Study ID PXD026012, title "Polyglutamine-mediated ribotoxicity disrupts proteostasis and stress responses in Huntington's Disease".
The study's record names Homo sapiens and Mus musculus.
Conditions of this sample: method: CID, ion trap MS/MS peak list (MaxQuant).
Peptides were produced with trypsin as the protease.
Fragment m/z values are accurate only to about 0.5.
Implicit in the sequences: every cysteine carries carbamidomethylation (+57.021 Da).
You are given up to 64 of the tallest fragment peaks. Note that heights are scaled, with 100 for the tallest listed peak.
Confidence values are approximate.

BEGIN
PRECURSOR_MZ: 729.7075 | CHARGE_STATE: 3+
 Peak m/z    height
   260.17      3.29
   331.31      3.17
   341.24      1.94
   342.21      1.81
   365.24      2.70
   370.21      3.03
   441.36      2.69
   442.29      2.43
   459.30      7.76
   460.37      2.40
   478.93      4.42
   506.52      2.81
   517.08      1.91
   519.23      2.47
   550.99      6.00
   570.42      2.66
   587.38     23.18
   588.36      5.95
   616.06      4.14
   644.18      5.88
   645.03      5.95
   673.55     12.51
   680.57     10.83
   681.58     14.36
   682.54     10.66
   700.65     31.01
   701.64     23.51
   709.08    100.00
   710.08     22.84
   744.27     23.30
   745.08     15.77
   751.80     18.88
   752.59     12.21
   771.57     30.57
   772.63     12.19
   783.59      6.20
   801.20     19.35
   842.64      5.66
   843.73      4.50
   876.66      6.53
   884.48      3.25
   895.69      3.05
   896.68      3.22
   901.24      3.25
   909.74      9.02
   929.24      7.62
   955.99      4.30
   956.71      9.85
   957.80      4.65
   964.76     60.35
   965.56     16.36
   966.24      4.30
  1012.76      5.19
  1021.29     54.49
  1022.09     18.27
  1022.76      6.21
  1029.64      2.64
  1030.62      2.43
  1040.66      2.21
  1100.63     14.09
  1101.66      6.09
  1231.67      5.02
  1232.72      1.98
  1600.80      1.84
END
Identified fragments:
y2	260.17
y3	331.31
b4	370.21
y4-H2O	441.36
y4	459.30
y4 isotope	460.37
y9(2+)	478.93
b11(2+)	550.99
y5-NH3	570.42
y5	587.38
y5 isotope	588.36
b13(2+)	673.55
y6	700.65
b14(2+)	709.08
b15(2+)	744.27
y7	771.57
y7 isotope	772.63
b16(2+)	801.20
y8	842.64
b9-H2O	896.68
y17(2+)	909.74
b18(2+)	929.24
y9	956.71
y9 isotope	957.80
b19(2+)	964.76
b20(2+)	1021.29
b10	1029.64
b11	1100.63
b11 isotope	1101.66
b12	1231.67
b12 isotope	1232.72
b16	1600.80
Potential peptides:
1. (carb)-GLGVDSVDKDAMNAAIQQAIK, favoured
Measured neutral mass: 2186.101 Da